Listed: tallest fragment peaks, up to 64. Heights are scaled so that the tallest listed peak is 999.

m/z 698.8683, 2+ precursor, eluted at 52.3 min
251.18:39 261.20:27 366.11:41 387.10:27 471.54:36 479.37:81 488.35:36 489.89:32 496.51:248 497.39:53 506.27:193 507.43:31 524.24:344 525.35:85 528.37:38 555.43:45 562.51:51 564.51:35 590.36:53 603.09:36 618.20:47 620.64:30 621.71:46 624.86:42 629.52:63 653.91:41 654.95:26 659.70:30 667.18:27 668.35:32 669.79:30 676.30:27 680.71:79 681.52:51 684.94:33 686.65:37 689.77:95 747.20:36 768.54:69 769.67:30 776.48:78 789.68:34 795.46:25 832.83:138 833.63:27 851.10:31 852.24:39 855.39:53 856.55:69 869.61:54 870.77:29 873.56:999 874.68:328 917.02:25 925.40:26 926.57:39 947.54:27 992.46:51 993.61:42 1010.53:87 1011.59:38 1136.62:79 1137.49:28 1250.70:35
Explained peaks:
- y2 +NK, 261.20
- y4 +PI, 471.54
- y5 +G, 528.37
- y6 +T, 629.52
- y7 +F, 776.48
- y8 +P, 873.56
- y9 +H, 1010.53
- b5, 524.24
- b7 +PF, 768.54
- b8 +T, 869.61
- b9 +G, 926.57
- b11 +PI, 1136.62
- b12 +N, 1250.70
- y8-NH3, 856.55
- b5-H2O, 506.27
- a5, 496.51
- precursor-H2O^2, 689.77
- b5-H2O isotope, 507.43
- b5 isotope, 525.35
- b7 isotope, 769.67
- b8 isotope, 870.77
- y8 isotope, 874.68
- y9 isotope, 1011.59
- b11 isotope, 1137.49
Possible peptides:
1. SGELHPFTGPINK (99%)
Modified residues: none; Molecular formula: C63H97N17O19; Theoretical neutral mass: 1395.7147 Da; Precursor error: +5.3 ppm; Bond coverage: 8 of 12; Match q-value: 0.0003; Precursor neutral mass: 1395.722 Da

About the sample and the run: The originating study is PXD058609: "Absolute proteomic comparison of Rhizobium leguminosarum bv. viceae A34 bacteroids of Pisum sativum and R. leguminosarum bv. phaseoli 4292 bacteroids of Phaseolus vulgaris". Recorded for this sample: material: root nodule bacteroids. Digestion enzyme: trypsin. Instrument = LTQ Orbitrap; fragmentation = CID. Fragment masses are of low resolution, good to about 0.5 m/z.